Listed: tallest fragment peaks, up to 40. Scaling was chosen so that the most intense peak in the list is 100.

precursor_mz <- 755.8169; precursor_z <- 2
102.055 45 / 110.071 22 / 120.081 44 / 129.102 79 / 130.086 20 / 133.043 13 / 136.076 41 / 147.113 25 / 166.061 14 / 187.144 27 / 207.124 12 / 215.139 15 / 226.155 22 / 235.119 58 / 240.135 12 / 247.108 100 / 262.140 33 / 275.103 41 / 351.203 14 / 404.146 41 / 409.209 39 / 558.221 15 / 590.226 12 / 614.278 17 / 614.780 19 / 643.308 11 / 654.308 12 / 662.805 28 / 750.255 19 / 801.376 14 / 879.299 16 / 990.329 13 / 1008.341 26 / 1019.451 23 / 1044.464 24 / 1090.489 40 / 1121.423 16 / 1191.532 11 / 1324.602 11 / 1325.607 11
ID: none found
Precursor neutral mass: 1509.619 Da

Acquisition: The biological material was derived from Borreliella burgdorferi. Sample conditions: run type: fraction series; strain: B31-5A4; extract: total proteome, high pH reversed-phase fractionation; fraction: fraction 10.